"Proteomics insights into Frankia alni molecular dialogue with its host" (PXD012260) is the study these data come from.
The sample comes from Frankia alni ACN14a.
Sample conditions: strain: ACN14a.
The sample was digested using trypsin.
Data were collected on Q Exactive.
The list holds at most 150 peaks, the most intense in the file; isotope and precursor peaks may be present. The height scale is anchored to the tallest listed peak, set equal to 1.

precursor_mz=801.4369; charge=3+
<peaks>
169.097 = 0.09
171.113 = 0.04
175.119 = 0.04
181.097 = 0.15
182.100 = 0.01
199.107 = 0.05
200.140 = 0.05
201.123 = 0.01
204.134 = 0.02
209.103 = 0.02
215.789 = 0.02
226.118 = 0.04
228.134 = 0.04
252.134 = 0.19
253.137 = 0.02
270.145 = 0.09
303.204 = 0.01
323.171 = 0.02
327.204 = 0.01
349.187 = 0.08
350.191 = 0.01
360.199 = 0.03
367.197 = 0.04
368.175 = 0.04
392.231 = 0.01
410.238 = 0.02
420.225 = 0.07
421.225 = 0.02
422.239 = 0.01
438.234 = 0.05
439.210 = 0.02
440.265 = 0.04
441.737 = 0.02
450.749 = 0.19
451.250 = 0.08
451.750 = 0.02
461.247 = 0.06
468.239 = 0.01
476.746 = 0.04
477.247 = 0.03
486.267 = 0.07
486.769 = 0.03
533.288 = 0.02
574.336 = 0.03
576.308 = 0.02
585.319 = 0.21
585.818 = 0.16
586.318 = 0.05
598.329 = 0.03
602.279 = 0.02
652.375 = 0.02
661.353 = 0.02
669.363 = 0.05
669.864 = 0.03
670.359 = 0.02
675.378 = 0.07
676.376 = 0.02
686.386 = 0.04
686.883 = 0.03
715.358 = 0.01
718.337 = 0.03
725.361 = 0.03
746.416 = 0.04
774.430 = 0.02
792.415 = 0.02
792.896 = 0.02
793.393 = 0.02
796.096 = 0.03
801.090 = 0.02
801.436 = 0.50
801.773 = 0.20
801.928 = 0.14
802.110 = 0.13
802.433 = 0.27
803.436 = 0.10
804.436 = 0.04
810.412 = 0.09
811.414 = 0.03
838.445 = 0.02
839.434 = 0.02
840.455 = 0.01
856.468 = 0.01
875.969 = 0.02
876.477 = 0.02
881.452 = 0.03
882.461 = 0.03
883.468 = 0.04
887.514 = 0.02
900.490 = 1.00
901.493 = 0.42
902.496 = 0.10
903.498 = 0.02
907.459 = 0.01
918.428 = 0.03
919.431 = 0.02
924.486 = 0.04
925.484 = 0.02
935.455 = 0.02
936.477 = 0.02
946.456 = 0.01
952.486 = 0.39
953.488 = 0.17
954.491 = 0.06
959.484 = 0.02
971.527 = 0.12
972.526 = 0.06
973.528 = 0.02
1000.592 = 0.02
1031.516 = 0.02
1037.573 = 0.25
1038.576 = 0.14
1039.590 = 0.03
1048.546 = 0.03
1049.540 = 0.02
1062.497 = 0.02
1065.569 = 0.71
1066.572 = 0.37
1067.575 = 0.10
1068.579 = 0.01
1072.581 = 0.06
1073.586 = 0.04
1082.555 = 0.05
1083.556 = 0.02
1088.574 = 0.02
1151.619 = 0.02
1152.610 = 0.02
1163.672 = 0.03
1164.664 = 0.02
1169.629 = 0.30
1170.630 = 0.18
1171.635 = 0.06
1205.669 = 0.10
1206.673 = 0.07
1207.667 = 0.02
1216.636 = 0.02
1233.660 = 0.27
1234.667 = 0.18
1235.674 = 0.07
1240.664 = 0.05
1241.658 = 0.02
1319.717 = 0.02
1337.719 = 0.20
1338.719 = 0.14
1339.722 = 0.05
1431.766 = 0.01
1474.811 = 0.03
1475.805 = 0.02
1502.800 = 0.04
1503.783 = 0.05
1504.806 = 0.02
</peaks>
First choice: NLVDRPDAAIPAPTAPGATLTGAGR [0.90]
Backbone bonds with an ion: 18 of 24 | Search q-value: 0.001 | Taxon: Frankia alni | Observed mass: 2401.289 Da | Termini: one end was not made by the enzyme | Order taken from the database: N1-L2, D4-R5, P6-D7, P16-G17, G22-G24
Annotated peaks:
mz,ion
900.490,y10
1065.569,b10
801.436,prec(3+)
901.493,y10 isotope
952.486,b9
1066.572,b10 isotope
1169.629,y13
1233.660,b12
1037.573,a10
585.319,y13(2+)
1337.719,y15
801.773,prec(3+) isotope
450.749,y10(2+)
252.134,internal APT-H2O
1170.630,y13 isotope
1234.667,b12 isotope
953.488,b9 isotope
585.818,y13(2+) isotope
181.097,internal PT-H2O
1038.576,a10 isotope
1338.719,y15 isotope
802.110,prec(3+) 2nd isotope
971.527,y11
902.496,y10 2nd isotope
1067.575,b10 2nd isotope
1205.669,a12
810.412,b7
270.145,internal APT
169.097,internal PA
451.250,y10(2+) isotope
1235.674,b12 2nd isotope
1206.673,a12 isotope
675.378,y7
486.267,y11(2+)
1072.581,y12
972.526,y11 isotope
1171.635,y13 2nd isotope
461.247,y5
954.491,b9 2nd isotope
1240.664,y14
586.318,y13(2+) 2nd isotope
438.234,internal PAPTA
199.107,internal PT
200.140,a2
1339.722,y15 2nd isotope
669.363,y15(2+)
1502.800,b15
175.119,y1
171.113,internal PT-CO
746.416,y8
924.486,a9
476.746,b9(2+)
1073.586,y12 isotope
226.118,internal APG
228.134,b2
883.468,y10-NH3
367.197,internal PAPT
574.336,y6
882.461,b8 isotope
811.414,b7 isotope
881.452,b8
486.769,y11(2+) isotope
669.864,y15(2+) isotope
360.199,y4
477.247,b9(2+) isotope
1048.546,b10-NH3
1474.811,a15
598.329,b5
1241.658,y14 isotope
533.288,b10(2+)
253.137,internal APT-H2O isotope
973.528,y11 2nd isotope
1475.805,a15 isotope
576.308,y13-H2O(2+)
1152.610,y13-NH3
1504.806,y17-NH3
935.455,b9-NH3
1207.667,a12 2nd isotope
1049.540,b10-NH3 isotope
676.376,y7 isotope
1151.619,y13-H2O
670.359,y15(2+) 2nd isotope
925.484,a9 isotope
451.750,y10(2+) 2nd isotope
903.498,y10 3rd isotope
1216.636,b12-NH3
1319.717,y15-H2O
327.204,b3
1431.766,b14
1068.579,b10 3rd isotope
182.100,internal PT-H2O isotope